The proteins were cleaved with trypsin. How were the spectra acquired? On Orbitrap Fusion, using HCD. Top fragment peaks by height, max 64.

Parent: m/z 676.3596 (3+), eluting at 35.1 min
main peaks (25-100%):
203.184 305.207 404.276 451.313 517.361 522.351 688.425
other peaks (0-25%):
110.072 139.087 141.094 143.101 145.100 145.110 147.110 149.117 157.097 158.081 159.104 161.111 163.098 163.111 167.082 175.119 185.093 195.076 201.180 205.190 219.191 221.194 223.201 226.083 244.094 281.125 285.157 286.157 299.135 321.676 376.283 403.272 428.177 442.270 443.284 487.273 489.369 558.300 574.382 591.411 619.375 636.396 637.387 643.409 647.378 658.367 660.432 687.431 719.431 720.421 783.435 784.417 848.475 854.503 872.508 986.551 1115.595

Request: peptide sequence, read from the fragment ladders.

Precursor record: m/z 676.3596 | charge 3+ | neutral mass 2026.057 Da.

From a start of water plus a proton (19.018), the y ions read from the C-terminal end:
y1 451.313: +432.295 = K(+304.21)
y2 522.351: +71.038 = A
y3 636.396: +114.045 = N
y4 783.435: +147.039 = M(+15.99)
What is left from the last y ion to MH+: 1243.63 = a gap, left open

From the N-terminus, the b series, with one proton (1.007) as its origin:
b1 404.276: +403.269 = V with the terminal +304.21
b2 517.361: +113.085 = L/I
b3 574.382: +57.021 = G
b4 688.425: +114.043 = N
b6 872.508: +184.083 = tentatively P + S, order unknown
b7 986.551: +114.043 = N
b8 1115.595: +129.044 = E

The complement of y 783.435 lies 129.04 from b 1115.595: E

From these steps alone: (itraq8)-VLGN[gap 184.083]NEEM(ox)NAK(itraq8). Leu and Ile weigh the same, so both are written L.

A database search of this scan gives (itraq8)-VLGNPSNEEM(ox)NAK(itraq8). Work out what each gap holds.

184.083 = PS (calculated 184.085)
Whole peptide: calculated 2026.061 Da, measured 2026.057.

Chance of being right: 99%
Assigned peaks:
157.097  PS-CO internal
167.082  PS-H2O internal
185.093  PS internal
281.125  NPS-H2O internal
299.135  NPS internal
376.283  a1
404.276  b1
428.177  PSNE internal
451.313  y1
489.369  a2
517.361  b2
522.351  y2
574.382  b3
636.396  y3
660.432  a4
688.425  b4
719.431  y4-CH4SO
783.435  y4
848.475  y5-CH4SO
854.503  b6-H2O
872.508  b6
986.551  b7
1115.595  b8